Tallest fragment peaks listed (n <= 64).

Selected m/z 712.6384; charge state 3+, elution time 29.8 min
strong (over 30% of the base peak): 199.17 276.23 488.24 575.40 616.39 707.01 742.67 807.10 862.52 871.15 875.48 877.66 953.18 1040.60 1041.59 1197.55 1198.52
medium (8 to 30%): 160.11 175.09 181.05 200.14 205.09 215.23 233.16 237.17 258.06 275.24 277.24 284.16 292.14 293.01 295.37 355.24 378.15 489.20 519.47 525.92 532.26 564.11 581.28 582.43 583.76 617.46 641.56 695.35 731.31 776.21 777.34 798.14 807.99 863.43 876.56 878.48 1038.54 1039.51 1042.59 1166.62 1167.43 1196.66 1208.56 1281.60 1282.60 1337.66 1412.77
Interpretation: MTYQEAMDQYGSDKPDTR, 99%
PTMs: none
Molecular formula: C88H134N24O34S2
Share of listed intensity explained: 44%
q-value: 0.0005
Measured neutral mass: 2134.893 Da
Order taken from the database: M1-T2, G11-S12, P15-D16
Peak annotations:
- 175.09: y1
- 205.09: a2
- 215.23: b2-H2O
- 233.16: b2
- 276.23: y2
- 378.15: b3-H2O
- 488.24: y4
- 489.20: y4+i
- 581.28: y15^3
- 583.76: y10^2
- 616.39: y5
- 617.46: y5+i
- 641.56: y11^2
- 731.31: y6
- 742.67: y13^2
- 807.10: y14^2
- 871.15: y15^2
- 875.48: y8
- 876.56: y8+i
- 1038.54: y9
- 1166.62: y10
- 1167.43: y10+i
- 1281.60: y11
- 1282.60: y11+i
- 1412.77: y12

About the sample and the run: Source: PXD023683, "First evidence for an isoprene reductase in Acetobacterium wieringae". Conditions of this sample: organism: enrichment culture (Acetobacterium wieringae and Comamonas sp.); material: cells; medium: H2/bicarbonate minimal medium; treatment: isoprene; time: 10 days. The digesting enzyme was trypsin. Note that the data were acquired on Orbitrap Fusion Lumos with HCD fragmentation. Expect fragment mass errors of up to 0.5 m/z.